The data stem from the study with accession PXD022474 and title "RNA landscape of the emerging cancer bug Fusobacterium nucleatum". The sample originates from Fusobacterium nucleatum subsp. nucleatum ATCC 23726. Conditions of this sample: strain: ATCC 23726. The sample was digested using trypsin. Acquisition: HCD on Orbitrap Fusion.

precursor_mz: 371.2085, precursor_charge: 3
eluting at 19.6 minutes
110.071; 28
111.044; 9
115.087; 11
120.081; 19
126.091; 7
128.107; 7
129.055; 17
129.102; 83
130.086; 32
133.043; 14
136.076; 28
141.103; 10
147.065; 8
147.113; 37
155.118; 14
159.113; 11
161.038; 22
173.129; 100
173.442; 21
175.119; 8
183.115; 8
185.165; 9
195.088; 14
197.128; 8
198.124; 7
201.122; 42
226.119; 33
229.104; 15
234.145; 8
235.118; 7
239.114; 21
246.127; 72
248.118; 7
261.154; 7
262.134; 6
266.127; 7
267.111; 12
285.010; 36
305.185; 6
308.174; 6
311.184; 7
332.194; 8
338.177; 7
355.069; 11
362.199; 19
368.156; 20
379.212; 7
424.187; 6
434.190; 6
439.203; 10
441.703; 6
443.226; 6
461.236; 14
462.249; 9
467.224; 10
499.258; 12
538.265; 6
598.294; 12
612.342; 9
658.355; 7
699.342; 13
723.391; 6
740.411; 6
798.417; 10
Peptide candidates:
1) ISIVTHEANK	99%
Chemical formula: C48H82N14O16 | Precursor mass error: +0.3 ppm | Backbone bonds with an ion: 8 of 9 | Protein match: Methyltransferase domain protein (HMPREF0397_0624, D5RBN9) | Protein positions: 302-311 | Neutral mass: 1110.604 Da | Residues whose order the peaks leave open: I1-S2
Peak annotations: y1 147.113; y2 261.154; y3 332.194; y4 461.236; y5 598.294; y6 699.342; y7 798.417; b2 201.122; y1-H2O 129.102; y1-NH3 130.086; y4-H2O 443.226; b2-H2O 183.115; a2 173.129; internal THE 368.156; internal VTHE 467.224; imm H 110.071